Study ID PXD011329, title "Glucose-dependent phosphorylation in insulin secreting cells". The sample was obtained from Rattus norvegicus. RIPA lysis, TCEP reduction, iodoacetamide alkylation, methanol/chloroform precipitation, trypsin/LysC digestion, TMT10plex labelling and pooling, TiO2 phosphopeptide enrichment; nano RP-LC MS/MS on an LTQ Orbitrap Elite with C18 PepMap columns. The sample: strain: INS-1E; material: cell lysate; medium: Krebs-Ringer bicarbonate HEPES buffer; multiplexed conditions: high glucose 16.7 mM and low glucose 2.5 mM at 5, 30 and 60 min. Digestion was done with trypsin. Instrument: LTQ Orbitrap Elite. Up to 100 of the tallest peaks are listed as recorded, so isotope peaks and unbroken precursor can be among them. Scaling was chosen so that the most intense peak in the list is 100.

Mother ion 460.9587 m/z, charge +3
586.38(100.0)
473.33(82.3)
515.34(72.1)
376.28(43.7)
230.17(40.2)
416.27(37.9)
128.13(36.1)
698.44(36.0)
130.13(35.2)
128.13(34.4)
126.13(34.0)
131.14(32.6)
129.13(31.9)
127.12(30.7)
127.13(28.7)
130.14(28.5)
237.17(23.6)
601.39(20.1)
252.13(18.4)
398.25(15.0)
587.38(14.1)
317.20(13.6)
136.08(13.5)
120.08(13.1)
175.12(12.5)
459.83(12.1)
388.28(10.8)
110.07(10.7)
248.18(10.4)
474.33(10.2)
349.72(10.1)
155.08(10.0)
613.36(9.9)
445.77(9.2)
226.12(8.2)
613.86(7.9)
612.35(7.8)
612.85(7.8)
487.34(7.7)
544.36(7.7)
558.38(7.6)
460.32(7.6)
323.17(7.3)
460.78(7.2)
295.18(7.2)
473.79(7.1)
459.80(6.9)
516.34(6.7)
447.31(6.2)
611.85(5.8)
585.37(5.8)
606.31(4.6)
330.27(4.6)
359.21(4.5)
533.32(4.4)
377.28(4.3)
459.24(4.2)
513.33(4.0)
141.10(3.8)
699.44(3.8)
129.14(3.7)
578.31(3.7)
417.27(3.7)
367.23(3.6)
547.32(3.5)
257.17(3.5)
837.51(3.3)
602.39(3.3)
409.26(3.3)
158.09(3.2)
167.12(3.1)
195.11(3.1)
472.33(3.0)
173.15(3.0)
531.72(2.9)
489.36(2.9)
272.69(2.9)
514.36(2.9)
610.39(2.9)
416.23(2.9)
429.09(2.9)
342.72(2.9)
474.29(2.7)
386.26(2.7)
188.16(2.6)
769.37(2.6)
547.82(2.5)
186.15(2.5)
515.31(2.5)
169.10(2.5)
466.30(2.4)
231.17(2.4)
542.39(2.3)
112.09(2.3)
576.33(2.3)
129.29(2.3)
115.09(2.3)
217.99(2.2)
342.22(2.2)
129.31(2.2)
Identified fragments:
376.28 y1
473.33 y2
237.17 y2 2+
544.36 y3
272.69 y3 2+
601.39 y4
698.44 y5
349.72 y5 2+
398.25 y6 2+
317.20 b1
416.27 b2
515.34 b3
586.38 b4
837.51 b7
388.28 a2
487.34 a3
558.38 a4
141.10 internal-AP-CO
155.08 internal-PG
167.12 internal-PP-CO
169.10 internal-AP
195.11 internal-PP
226.12 internal-PGA
252.13 internal-PPG
323.17 internal-APPG
230.17 tag ion
126.13 reporter
127.12 reporter
127.13 reporter
128.13 reporter
128.13 reporter
129.13 reporter
129.14 reporter
130.13 reporter
130.14 reporter
131.14 reporter
231.17 tag ion 13C
377.28 y1 13C
417.27 b2 13C
474.33 y2 13C
516.34 b3 13C
587.38 b4 13C
602.39 y4 13C
699.44 y5 13C
Rank 1: (tmt)-SVVAPPGAPK(tmt)
Reliability: 0.99
Mods: a TMT 6/10/11-plex tag on the N-terminus and a TMT 6/10/11-plex tag on K10; Theoretical neutral mass: 1379.8542 Da; Mass error: +0.0 ppm; Matched intensity: 77%; Cleavages seen: 9 of 9; Precursor neutral mass: 1379.854 Da; Residues the ladder does not order: none